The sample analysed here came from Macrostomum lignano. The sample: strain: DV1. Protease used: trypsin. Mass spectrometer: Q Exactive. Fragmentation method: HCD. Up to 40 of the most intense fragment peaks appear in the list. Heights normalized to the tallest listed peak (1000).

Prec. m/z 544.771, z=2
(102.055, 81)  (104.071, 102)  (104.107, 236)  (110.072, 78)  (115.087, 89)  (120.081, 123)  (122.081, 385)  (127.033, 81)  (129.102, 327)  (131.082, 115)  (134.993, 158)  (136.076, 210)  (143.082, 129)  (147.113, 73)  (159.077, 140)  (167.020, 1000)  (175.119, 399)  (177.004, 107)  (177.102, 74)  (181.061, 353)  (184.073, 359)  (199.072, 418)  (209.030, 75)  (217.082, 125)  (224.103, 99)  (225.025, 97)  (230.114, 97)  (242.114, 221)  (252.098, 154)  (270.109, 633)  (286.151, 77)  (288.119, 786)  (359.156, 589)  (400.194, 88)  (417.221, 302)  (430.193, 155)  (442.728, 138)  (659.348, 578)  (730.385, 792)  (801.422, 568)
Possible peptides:
  [+42.0106]-SSAAALENQR [99%]
PTMs: acetylation on the N-terminus
Molecular formula: C43H73N15O18
Neutral mass: 1087.527 Da
Order not fixed by the main ion series: S1-S2, L6-E7, N8-Q9
What each peak is:
| m/z | ion |
|---|---|
| 730.385 | y6 |
| 288.119 | b3 |
| 270.109 | b3-H2O |
| 359.156 | b4 |
| 659.348 | y5 |
| 801.422 | y7 |
| 199.072 | b2-H2O |
| 175.119 | y1 |
| 417.221 | y3 |
| 430.193 | b5 |
| 159.077 | SA internal |
| 143.082 | AA internal |
| 217.082 | b2 |
| 131.082 | SA-CO internal |
| 230.114 | SAA internal |
| 115.087 | AA-CO internal |
| 400.194 | y3-NH3 |
| 102.055 | a1 |
| 286.151 | y2-NH3 |